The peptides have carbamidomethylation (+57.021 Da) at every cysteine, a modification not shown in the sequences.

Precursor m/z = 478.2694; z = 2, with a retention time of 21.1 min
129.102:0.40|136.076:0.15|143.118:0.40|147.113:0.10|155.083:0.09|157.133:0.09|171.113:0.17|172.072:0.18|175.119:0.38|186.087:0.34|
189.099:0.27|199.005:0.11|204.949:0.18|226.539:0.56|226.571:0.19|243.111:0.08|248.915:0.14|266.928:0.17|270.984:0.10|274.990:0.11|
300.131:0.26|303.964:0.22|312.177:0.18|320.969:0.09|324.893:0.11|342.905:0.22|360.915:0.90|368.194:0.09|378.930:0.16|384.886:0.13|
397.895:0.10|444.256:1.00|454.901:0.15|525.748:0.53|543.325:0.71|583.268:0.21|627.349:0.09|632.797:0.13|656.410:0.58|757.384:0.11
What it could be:
1. GGGQIVPTAR 0.99
Molecular formula: C40H70N14O13 | Theoretical neutral mass: 954.5247 Da | Bonds covered: 5 of 9 | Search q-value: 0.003 | Residues whose order the peaks leave open: P7-A9
Assignments: 175.119 (y1); 444.256 (y4); 543.325 (y5); 656.410 (y6); 172.072 (b3); 300.131 (b4); 243.111 (int(GGQ))

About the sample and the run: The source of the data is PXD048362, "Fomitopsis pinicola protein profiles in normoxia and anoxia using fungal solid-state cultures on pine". Sample origin: Fomitopsis pinicola. Digestion of the proteins employed trypsin. The experiment used Orbitrap Exploris 480 as its mass spectrometer.